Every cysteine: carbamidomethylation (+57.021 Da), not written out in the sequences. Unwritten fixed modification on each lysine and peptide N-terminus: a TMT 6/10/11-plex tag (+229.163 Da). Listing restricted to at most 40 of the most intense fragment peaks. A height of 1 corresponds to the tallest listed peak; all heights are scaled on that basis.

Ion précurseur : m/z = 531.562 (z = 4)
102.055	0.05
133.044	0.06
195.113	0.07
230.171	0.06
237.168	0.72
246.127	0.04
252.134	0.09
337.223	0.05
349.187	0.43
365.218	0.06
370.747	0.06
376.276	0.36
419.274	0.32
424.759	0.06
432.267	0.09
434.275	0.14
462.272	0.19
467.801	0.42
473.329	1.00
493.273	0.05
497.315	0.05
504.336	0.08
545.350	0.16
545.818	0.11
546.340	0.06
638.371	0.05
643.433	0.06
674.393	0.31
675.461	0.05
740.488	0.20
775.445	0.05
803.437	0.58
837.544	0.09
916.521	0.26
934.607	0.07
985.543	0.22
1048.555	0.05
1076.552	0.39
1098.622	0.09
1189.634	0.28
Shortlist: {"TTLEELCIPPPGLPK": "99%"}
PTMs: only the fixed ones
Molecular formula: C91[13C]8H165N19[15N]2O27S
Monoisotopic mass: 2122.2114 Da
Share of listed intensity explained: 85%
Cleavages seen: 12 of 14
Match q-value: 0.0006
Order not fixed by the main ion series: T1-T2, G12-L13
Peak assignments:
  473.329 y2+
  237.168 y2++
  803.437 b5+
  349.187 int PPPG
  467.801 y7++
  1076.552 b7+
  376.276 y1+
  419.274 y6++
  674.393 b4+
  1189.634 b8+
  916.521 b6+
  740.488 y5+
  462.272 int PPPGL
  545.350 b3+
  837.544 y6+
  432.267 b2+
  252.134 int PPG
  195.113 int PP
  370.747 y5++
  365.218 int PPGL
  133.044 imm. C(cam)
  643.433 y4+
  230.171 cleaved tag
  102.055 imm. E
  775.445 a5+
  1048.555 a7+

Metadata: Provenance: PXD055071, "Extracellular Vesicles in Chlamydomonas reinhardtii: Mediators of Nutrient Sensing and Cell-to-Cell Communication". Sampled organism(s): Chlamydomonas reinhardtii. Sample conditions: material: extracellular vesicles from culture medium. Digestion of the proteins employed trypsin. Precursors were fragmented using HCD; instrument: Orbitrap Fusion.